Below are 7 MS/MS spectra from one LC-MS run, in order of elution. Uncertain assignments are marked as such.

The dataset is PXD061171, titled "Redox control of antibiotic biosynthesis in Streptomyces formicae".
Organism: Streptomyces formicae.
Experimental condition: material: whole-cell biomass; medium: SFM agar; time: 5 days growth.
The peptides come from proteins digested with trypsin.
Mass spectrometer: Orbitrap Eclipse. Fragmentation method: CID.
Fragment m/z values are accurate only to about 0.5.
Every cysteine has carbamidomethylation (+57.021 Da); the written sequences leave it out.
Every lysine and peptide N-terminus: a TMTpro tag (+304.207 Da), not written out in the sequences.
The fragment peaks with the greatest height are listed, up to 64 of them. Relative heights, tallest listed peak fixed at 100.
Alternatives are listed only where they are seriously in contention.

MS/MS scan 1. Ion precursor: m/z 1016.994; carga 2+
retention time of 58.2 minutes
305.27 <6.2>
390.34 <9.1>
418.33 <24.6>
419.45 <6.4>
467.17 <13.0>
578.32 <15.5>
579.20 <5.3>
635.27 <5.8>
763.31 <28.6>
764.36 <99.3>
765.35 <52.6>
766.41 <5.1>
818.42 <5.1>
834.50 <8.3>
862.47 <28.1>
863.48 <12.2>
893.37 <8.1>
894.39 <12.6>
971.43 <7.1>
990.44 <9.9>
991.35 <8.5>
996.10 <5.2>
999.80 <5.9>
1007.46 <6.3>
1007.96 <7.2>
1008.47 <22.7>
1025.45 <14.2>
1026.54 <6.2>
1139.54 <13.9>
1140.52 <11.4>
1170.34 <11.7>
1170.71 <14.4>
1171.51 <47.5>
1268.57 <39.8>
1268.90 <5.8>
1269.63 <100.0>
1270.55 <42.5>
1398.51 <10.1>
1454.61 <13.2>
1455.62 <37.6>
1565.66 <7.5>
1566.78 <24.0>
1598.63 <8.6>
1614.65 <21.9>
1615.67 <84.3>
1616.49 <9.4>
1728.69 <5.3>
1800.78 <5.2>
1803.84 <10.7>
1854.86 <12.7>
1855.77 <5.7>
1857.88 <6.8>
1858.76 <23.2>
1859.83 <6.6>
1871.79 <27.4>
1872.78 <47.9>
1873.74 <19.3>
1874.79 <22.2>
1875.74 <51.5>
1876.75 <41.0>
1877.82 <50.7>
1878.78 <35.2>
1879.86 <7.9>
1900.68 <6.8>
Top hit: ICGQVYNEPAEYER picked at isotope +1
Confidence: 70%
Other possibilities: ICGQVYN(deam)EPAEYER - 25%
The extra dalton could be deamidation or an isotope peak.
Explained peaks for the leading candidate: y10 at 1269.63; y6 at 764.36; y6 isotope at 765.35; y10 isotope at 1270.55; b8 at 1268.57; b4 at 763.31; b5 at 862.47; b1 at 418.33; b6-NH3 at 1008.47; y13 at 1614.65; b2 at 578.32; b6 at 1025.45; b7 at 1139.54; y12 at 1454.61; y3 at 467.17; b5 isotope at 863.48; y9 at 1170.34; b7 isotope at 1140.52; y8-NH3 at 990.44; a1 at 390.34; a5 at 834.50; y7 at 893.37; b11 at 1565.66; b13 at 1857.88; b1 isotope at 419.45; b6 isotope at 1026.54; b12 at 1728.69

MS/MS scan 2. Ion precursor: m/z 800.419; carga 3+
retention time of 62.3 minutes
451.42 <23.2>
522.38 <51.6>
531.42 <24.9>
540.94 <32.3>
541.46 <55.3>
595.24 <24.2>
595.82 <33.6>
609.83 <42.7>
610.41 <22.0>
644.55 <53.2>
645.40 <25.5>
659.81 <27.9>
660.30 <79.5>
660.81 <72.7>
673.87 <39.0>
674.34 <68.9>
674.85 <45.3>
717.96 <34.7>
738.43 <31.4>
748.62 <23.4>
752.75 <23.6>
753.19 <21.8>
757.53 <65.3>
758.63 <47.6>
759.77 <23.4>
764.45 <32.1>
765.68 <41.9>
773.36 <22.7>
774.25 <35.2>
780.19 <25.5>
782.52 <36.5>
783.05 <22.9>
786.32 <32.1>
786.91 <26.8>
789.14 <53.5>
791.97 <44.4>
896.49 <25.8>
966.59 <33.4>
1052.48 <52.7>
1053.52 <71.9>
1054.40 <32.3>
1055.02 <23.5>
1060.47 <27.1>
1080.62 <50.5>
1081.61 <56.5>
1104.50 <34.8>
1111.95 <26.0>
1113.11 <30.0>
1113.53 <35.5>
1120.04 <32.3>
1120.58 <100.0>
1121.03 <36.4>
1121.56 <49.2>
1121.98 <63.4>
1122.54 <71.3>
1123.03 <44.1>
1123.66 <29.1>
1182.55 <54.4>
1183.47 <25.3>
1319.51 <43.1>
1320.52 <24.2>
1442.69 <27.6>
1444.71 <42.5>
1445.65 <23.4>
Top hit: LLILHADHEQ(deam)NCSTSTVR
Confidence: 65%
Other possibilities: LLILHADHEQN(deam)CSTSTVR - 15%; another sequence or form - 20%
Localization is not certain.
Explained peaks for the leading candidate: y11^2+ at 660.30; y9 at 1053.52; b9^2+ at 674.34; b4 at 757.53; y10 at 1182.55; b3 at 644.55; b7 at 1080.62; y11 at 1319.51; b17^2+ at 1113.53; y12^2+ at 717.96; y9 isotope at 1054.40; b7^2+ at 540.94; b10^2+ at 738.43; b11-NH3^2+ or b11-H2O^2+ at 786.91; b3 isotope at 645.40; y10 isotope at 1183.47; b2 at 531.42; y11 isotope at 1320.52; b16-NH3^2+ or b16-H2O^2+ at 1055.02; y13^2+ at 753.19

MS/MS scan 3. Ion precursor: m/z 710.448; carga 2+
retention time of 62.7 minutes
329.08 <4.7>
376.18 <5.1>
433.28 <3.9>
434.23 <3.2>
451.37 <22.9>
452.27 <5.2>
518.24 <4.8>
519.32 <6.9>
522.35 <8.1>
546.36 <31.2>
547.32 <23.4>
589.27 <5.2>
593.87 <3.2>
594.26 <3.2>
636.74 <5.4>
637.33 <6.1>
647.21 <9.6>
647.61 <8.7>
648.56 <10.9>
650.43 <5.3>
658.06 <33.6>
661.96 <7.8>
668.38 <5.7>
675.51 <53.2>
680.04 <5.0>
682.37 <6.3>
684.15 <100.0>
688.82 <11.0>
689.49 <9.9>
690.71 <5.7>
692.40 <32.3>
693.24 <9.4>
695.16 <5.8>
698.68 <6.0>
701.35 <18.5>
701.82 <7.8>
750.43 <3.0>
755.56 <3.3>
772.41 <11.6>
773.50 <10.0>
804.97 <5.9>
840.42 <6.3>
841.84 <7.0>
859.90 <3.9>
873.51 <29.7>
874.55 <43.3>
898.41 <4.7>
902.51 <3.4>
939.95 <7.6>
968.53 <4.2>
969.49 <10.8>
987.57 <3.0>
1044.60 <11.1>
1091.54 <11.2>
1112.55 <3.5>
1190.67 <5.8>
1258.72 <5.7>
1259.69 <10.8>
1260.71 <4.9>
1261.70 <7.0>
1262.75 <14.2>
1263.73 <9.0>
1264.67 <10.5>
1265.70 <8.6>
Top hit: AGLPEPVK picked at isotope +1
Confidence: 90%
Other possibilities: none found
Chemical formula: C53[13C]14H113N11[15N]4O17; Calculated monoisotopic mass: 1417.8790 Da; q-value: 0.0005
Explained peaks: b3 at 546.36; y5 at 873.51; y1 at 451.37; b5 at 772.41; y6-NH3 at 969.49; y3 at 647.61; y7^2+ at 522.35; y1 isotope at 452.27; b1 at 376.18; b7 at 968.53

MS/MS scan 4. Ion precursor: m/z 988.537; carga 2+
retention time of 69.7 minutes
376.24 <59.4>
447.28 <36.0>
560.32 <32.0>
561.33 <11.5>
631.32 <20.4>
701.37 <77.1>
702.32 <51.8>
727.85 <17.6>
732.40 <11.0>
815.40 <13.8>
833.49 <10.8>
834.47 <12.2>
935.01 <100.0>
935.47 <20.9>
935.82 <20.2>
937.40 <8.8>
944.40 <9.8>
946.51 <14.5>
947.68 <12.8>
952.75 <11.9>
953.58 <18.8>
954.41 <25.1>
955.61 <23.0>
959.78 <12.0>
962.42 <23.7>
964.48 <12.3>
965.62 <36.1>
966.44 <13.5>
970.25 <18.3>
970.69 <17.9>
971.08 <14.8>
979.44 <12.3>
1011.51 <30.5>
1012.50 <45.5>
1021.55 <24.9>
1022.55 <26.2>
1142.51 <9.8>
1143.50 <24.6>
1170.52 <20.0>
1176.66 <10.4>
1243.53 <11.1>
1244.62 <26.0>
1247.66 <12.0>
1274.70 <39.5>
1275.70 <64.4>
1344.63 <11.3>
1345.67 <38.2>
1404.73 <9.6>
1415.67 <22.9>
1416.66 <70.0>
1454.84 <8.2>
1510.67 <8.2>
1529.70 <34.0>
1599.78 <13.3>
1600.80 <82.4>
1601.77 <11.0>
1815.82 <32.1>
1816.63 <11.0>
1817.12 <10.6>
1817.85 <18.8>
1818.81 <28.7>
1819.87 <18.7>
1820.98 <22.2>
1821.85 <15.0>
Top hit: AAIATTMGPGVPLDSNR picked at isotope +1
Confidence: 80%
Other possibilities: AAIATTMGPGVPLDSN(deam)R - 20%
The extra dalton could be deamidation or an isotope peak.
Explained peaks for the leading candidate: y6 at 701.37; b1 or y3 at 376.24; b11 at 1274.70; b2 at 447.28; b3 at 560.32; y10 at 1011.51; y9 at 954.41; b8 at 1021.55; y14 at 1415.67; b4 at 631.32; b7-H2O at 946.51; b6-H2O at 815.40; y16 at 1599.78; b7 at 964.48; b3 isotope at 561.33; y13 at 1344.63; y12 at 1243.53; b5 at 732.40; b6 at 833.49; y11 at 1142.51

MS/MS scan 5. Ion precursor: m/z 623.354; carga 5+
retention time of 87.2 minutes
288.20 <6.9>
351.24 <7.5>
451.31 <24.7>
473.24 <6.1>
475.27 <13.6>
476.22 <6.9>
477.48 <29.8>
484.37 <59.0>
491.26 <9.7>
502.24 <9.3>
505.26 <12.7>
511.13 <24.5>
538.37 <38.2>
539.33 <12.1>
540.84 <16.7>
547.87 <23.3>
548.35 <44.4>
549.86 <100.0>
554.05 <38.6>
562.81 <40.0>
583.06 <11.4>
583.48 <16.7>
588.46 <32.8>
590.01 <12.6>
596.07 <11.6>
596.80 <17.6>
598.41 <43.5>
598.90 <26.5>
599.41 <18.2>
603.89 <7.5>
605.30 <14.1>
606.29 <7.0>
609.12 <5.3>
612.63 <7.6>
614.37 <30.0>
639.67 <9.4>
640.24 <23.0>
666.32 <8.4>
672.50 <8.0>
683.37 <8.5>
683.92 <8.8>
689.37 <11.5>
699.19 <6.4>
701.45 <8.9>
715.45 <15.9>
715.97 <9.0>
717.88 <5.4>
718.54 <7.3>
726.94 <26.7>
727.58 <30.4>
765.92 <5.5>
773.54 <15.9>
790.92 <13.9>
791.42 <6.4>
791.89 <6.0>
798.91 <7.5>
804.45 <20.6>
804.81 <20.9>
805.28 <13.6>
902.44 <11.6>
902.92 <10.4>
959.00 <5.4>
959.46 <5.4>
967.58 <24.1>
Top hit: FDITTDKTESGLPVLNAYSK picked at isotope +1
Confidence: 99%
Other possibilities: none found
Chemical formula: C122[13C]21H230N26[15N]6O43; Calculated monoisotopic mass: 3110.7321 Da; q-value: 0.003
Explained peaks: y7^2+ at 549.86; y8^2+ at 598.41; y2 at 538.37; y11^2+ at 726.94; y1 at 451.31; b7^2+ at 715.45; b11^2+ at 902.44; y3 at 701.45; y10^2+ or y3-H2O at 683.37; y3^2+ at 351.24; y12^2+ at 791.42; b8^2+ at 765.92; y11-H2O^2+ at 717.88; b12^2+ at 959.00

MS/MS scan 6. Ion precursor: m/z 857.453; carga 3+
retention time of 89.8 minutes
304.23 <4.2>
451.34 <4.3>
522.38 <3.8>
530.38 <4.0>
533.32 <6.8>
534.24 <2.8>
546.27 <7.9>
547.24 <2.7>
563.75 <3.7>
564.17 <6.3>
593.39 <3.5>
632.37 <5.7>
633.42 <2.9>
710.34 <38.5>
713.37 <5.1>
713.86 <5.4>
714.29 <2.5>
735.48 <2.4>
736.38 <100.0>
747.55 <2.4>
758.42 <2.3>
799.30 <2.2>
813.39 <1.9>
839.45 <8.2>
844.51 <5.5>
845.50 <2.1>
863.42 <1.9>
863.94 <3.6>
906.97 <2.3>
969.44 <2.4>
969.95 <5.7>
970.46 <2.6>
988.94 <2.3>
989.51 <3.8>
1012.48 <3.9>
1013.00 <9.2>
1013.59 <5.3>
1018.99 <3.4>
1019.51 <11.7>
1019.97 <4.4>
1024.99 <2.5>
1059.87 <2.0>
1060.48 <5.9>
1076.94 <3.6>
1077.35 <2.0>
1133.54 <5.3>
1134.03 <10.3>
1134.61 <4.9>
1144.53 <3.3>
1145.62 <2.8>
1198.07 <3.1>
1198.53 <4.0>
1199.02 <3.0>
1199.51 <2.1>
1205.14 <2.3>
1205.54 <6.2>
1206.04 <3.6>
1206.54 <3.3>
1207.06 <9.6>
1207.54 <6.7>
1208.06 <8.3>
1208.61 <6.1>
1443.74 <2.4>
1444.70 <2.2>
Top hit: IDVPDGQDLADLVRPDLEER picked at isotope +1
Confidence: 95%
Other possibilities: none found
Chemical formula: C104[13C]7H182N28[15N]2O39; Calculated monoisotopic mass: 2568.3356 Da; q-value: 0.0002
Explained peaks: y18^2+ at 1019.51; b18^2+ at 1134.03; b16^2+ at 1013.00; y4 at 546.27; b2 at 533.32; b3 at 632.37; b5 at 844.51; y8 at 1013.59; y2 at 304.23; b8 at 1144.53; b19^2+ at 1198.07; b3 isotope at 633.42; b8 isotope at 1145.62; b2 isotope at 534.24; y4 isotope at 547.24; y17^2+ at 969.44; b11 at 1443.74; y6 at 758.42; b11 isotope at 1444.70; b5 isotope at 845.50

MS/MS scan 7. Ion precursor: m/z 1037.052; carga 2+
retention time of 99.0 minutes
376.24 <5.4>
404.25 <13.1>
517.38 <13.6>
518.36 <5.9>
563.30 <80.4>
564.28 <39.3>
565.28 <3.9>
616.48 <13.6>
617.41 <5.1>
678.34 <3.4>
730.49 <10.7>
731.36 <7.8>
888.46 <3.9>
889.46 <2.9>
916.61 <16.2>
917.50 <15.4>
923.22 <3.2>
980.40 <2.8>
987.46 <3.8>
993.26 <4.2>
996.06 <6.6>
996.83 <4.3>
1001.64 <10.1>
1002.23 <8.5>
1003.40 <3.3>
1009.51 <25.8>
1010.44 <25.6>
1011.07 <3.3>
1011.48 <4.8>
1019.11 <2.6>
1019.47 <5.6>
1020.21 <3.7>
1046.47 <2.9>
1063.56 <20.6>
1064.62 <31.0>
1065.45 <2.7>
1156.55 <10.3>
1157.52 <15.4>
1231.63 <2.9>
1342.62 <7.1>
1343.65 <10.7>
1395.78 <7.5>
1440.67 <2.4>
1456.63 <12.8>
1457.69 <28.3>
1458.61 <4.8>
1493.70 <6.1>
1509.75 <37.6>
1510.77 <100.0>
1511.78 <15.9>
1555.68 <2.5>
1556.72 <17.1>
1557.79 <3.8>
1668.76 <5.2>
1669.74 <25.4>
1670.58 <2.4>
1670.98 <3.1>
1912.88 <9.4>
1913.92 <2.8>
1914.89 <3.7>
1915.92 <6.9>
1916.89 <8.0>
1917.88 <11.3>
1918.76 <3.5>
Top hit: VLVNWFPAYDPAYGR picked at isotope +1
Confidence: 95%
Other possibilities: none found
Chemical formula: C94[13C]7H143N21[15N]2O24; Calculated monoisotopic mass: 2071.0852 Da; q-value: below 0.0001
Explained peaks: y5 at 563.30; y5 isotope at 564.28; b10 at 1509.75; y9 at 1009.51; b6 at 1063.56; b5 at 916.61; b2 at 517.38; b3 at 616.48; b1 at 404.25; y12 at 1456.63; b4 at 730.49; y10 at 1156.55; y11 at 1342.62; b2 isotope at 518.36; a1 at 376.24; y14 at 1668.76; b3 isotope at 617.41; a5 at 888.46; y6 at 678.34; b8 at 1231.63; b6-NH3 at 1046.47; y13 at 1555.68